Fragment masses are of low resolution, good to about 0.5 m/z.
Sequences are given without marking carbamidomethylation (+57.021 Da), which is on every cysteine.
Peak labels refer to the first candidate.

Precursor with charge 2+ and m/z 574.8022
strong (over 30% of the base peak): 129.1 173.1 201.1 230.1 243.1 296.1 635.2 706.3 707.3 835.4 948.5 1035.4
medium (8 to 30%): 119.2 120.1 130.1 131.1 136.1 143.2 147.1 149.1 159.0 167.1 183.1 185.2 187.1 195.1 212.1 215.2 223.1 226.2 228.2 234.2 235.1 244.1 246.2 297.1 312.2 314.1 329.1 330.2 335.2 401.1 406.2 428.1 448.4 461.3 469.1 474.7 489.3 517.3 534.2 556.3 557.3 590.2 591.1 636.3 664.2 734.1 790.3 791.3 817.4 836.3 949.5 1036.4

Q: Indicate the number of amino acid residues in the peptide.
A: The peptide is 10 residues long.

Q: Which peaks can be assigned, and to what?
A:
147.1 → y1
246.2 → y2
406.2 → y3
534.2 → y4
635.2 → y5
706.3 → y6
835.4 → y7
948.5 → y8
474.7 → y8²⁺
1035.4 → y9
201.1 → b2
314.1 → b3
129.1 → y1-H2O
228.2 → y2-H2O
817.4 → y7-H2O
183.1 → b2-H2O
296.1 → b3-H2O
173.1 → a2
636.3 → y5 M+1
707.3 → y6 M+1
836.3 → y7 M+1
949.5 → y8 M+1
1036.4 → y9 M+1

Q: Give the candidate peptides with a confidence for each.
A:
1. LSLEATQCVK, confident, 99%

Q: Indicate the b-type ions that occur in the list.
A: b2 and b3.

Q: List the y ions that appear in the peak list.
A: y1, y2, y3, y4, y5, y6, y7, y8 and y9.